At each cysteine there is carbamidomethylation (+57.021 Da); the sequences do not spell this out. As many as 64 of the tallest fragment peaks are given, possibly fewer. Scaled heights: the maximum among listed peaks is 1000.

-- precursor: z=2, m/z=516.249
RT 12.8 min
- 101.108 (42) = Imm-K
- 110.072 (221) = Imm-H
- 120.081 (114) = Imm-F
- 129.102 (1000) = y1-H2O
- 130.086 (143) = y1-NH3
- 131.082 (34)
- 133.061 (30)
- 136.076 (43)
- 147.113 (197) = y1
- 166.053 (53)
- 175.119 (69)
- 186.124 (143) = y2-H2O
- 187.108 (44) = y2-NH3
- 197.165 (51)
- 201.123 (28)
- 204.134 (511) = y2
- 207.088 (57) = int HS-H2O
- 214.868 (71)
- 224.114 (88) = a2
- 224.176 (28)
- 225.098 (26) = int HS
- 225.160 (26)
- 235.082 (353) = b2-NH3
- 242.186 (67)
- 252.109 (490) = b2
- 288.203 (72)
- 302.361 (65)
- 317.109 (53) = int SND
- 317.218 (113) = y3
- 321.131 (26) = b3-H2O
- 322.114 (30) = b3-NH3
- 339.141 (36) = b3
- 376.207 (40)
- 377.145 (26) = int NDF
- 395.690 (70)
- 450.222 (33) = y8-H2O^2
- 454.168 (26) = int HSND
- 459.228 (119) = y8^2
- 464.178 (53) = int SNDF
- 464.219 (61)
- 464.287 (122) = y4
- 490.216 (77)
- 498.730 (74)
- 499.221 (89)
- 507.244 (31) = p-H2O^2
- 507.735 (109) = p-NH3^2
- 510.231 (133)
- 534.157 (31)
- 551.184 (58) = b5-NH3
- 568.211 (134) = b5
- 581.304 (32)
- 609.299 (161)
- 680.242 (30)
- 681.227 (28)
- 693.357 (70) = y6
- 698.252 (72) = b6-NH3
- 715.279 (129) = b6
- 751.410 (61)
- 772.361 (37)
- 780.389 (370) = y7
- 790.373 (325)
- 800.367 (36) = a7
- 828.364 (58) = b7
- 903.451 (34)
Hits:
1. NHSNDFLGK (confident, 99%)
PTMs: none | Chemical formula: C44H66N14O15 | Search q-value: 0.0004

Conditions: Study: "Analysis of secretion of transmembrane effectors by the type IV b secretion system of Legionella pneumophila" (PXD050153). Source organism: Legionella pneumophila. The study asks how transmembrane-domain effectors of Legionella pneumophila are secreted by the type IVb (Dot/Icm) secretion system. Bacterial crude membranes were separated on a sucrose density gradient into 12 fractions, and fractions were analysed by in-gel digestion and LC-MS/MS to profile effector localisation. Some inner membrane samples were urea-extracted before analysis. Cleaved with trypsin. Acquired on Q Exactive with HCD.